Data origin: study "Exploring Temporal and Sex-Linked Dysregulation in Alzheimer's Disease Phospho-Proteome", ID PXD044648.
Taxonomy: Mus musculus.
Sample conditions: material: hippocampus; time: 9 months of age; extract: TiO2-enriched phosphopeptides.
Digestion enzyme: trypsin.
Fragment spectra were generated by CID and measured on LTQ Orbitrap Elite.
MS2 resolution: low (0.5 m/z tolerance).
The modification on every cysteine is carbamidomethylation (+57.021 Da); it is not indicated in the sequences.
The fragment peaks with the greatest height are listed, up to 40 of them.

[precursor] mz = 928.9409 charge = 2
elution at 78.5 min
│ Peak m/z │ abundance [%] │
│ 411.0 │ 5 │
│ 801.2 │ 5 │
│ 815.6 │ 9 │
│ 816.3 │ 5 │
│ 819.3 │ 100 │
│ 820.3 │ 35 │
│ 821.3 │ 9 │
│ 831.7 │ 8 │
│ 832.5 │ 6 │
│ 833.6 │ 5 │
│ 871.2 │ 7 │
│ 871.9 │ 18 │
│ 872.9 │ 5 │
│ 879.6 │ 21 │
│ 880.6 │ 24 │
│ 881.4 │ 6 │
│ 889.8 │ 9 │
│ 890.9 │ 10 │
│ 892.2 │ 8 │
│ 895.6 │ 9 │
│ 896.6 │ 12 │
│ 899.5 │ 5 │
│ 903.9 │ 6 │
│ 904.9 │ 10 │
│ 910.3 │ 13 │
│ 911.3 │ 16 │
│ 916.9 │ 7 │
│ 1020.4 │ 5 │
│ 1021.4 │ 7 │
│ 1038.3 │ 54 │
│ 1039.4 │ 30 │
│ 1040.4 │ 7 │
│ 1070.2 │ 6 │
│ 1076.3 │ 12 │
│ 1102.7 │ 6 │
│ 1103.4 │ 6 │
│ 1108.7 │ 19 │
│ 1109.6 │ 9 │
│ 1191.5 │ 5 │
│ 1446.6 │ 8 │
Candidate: LIYFEDEQPPTLS[Phospho]PK (near certain, 98%)
Formula: C83H126N17O29P | Error: +1.5 ppm | Cleavages seen: 6 of 14 | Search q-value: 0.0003 | Residues the ladder does not order: Y3-E5, P9-L12, S13-K15
Ion assignments: 411.0 is y3 | 801.2 is y7-H2O | 815.6 is y13++ | 819.3 is y7 | 820.3 is y7 iso1 | 892.2 is b7-H2O | 910.3 is b7 | 1020.4 is b8-H2O | 1021.4 is b8-NH3 | 1038.3 is b8 | 1039.4 is b8 iso1 | 1076.3 is y9 | 1191.5 is y10 | 1446.6 is b12